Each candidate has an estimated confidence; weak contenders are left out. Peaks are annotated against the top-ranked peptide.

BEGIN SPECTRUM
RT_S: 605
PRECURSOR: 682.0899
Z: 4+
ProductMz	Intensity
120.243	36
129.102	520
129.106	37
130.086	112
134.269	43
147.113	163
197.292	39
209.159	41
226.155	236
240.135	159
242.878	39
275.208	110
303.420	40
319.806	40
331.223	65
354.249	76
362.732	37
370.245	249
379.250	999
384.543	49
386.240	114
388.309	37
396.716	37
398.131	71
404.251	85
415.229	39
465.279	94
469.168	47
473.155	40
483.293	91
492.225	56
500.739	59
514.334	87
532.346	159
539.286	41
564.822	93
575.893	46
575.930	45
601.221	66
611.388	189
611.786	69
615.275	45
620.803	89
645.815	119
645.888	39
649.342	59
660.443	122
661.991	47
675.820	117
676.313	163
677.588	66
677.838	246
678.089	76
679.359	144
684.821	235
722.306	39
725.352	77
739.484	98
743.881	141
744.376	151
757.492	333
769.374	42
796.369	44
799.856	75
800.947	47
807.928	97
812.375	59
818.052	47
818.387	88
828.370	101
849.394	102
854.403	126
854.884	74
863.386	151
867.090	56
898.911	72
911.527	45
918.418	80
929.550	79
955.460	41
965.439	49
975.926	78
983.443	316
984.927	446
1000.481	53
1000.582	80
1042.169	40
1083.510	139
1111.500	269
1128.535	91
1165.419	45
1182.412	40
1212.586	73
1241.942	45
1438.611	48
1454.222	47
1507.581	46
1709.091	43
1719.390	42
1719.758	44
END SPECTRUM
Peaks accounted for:
y6²⁺: 379.25
y1-H2O: 129.10
b19²⁺: 984.93
y6: 757.49
b8: 983.44
b9: 1111.50
y6-H2O²⁺: 370.25
prec-NH3⁴⁺: 677.84
PK internal: 226.16
b11²⁺: 684.82
PKKEK internal: 611.39
y1: 147.11
b11-NH3²⁺: 676.31
y4: 532.35
b2: 240.14
y15²⁺ 13C: 744.38
b16²⁺: 863.39
y14²⁺: 679.36
y15²⁺: 743.88
a9: 1083.51
b7: 854.40
y5: 660.44
b11-H2O²⁺: 675.82
y3-H2O: 386.24
y1-NH3: 130.09
y2: 275.21
y6-H2O: 739.48
y16²⁺: 807.93
y8²⁺: 465.28
y11²⁺: 564.82
PKKE internal: 483.29
y4-H2O: 514.33
y3: 404.25
y9: 1000.58
b18-H2O²⁺: 918.42
y8: 929.55
b19-H2O²⁺: 975.93
b6: 725.35
prec-NH3⁴⁺ 13C: 678.09
PKK internal: 354.25
b16-NH3²⁺: 854.88
b17²⁺: 898.91
b10-NH3²⁺: 611.79
prec-H2O⁴⁺: 677.59
b8²⁺: 492.23
b8-H2O: 965.44
y8-H2O: 911.53
b16³⁺: 575.93
y12³⁺: 415.23
Match: [-17.0265]-QKAREEEEQKEGGDGAAGDPKKEKK, 0.99
Modifications: cyclisation to pyroglutamate on the N-terminus; Formula: C112H185N35O44; Calculated monoisotopic mass: 2724.3315 Da; Error: -0.4 ppm; Intensity explained: 74%; Protein match: 28 kDa heat- and acid-stable phosphoprotein (PDAP1, Q13442); Residues whose order the peaks leave open: Q1-K2, A3-E6, G15-A16, G18-D19

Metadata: Biological source: Homo sapiens. Sample conditions: clinical group: histologically normal; time: fetal; material: ovary; extract: basic reversed-phase peptide fractionation; method: basic reversed-phase fractionation, LTQ Orbitrap Elite; fraction: 15. Proteolytic enzyme: trypsin. The technique used to fragment the peptides was HCD.